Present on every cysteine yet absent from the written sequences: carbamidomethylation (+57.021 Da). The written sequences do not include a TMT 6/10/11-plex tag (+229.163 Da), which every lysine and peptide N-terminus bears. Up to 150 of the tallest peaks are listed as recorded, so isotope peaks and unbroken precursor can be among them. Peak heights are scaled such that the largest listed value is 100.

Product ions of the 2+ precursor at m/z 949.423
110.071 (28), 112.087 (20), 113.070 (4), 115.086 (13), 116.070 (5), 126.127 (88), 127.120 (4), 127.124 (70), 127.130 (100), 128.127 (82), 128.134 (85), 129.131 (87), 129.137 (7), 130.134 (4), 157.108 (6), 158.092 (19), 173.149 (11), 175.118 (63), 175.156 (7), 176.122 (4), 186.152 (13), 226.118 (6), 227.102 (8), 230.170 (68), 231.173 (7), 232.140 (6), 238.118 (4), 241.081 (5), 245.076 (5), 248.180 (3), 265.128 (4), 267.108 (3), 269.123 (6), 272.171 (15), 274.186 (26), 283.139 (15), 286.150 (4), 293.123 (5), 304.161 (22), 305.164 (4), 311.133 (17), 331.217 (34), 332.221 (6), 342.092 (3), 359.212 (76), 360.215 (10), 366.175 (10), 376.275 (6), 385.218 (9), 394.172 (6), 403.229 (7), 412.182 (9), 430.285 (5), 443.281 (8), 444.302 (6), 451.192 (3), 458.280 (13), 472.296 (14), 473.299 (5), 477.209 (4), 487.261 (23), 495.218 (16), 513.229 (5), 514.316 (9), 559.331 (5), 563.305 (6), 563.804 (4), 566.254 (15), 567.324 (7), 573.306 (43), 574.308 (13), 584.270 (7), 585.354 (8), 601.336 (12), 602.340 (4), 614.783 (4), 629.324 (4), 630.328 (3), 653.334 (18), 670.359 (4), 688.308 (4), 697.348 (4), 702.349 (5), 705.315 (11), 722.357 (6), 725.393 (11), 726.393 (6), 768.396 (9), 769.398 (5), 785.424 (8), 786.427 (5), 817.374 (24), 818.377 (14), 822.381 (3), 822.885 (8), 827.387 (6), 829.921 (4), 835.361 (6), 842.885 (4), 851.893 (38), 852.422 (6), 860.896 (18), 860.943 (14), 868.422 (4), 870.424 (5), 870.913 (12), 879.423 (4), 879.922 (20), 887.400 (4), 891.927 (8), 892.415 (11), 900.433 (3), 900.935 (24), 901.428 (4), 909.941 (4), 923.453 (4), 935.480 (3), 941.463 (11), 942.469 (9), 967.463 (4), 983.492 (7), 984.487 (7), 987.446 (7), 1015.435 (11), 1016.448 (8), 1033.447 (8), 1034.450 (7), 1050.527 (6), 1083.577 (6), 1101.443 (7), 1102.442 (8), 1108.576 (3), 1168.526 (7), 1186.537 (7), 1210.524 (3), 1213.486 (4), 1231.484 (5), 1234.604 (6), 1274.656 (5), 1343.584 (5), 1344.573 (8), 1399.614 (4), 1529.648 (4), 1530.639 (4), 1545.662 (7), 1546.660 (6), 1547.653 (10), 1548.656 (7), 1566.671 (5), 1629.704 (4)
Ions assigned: 175.118 [y1 +R]; 274.186 [y2 +V]; 403.229 [y3 +E]; 559.331 [y4 +R]; 785.424 [y6 +PE]; 359.212 [b1 +E]; 458.280 [b2 +V]; 573.306 [b3 +D]; 702.349 [b4 +E]; 817.374 [b5 +D]; 157.108 [y1-H2O]; 158.092 [y1-NH3]; 385.218 [y3-H2O]; 670.359 [y5-H2O]; 768.396 [y6-NH3]; 983.492 [y8-H3PO4]; 1015.435 [b7-H3PO4]; 331.217 [a1]; 430.285 [a2]; 900.433 [precursor-H3PO4^2]; 112.087 [immonium R-NH3]; 230.170 [intact tag]; 126.127 [reporter]; 127.120 [reporter]; 127.124 [reporter]; 127.130 [reporter]; 128.127 [reporter]; 128.134 [reporter]; 129.131 [reporter]; 129.137 [reporter]; 130.134 [reporter]; 176.122 [y1 isotope]; 231.173 [intact tag isotope]; 332.221 [a1 isotope]; 360.215 [b1 isotope]; 574.308 [b3 isotope]; 769.398 [y6-NH3 isotope]; 786.427 [y6 isotope]; 818.377 [b5 isotope]; 984.487 [y8-H3PO4 isotope]
Peptide: EVDEDS(+79.97)EPEREVR
Confidence in the match: 0.99
Formula: C71[13C]4H122N20[15N]O34P | Calculated monoisotopic mass: 1896.8305 Da | Intensity explained: 55% | Bond coverage: 10 of 12 | Source protein: Ubiquitin carboxyl-terminal hydrolase 39 (USP39, Q53GS9) | Location: 77-89 | Precursor neutral mass: 1896.831 Da | Order not fixed by the main ion series: S6-E7, P8-E9

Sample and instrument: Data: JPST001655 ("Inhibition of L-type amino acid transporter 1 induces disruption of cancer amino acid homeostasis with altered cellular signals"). Sample source (organism): Homo sapiens. Sample details: material: biliary tract cancer cells; strain: KKU-100; time: 15 min; extract: Fe(III)-IMAC phosphopeptide enrichment. Proteins were digested with trypsin. Instrument for these spectra: Q Exactive.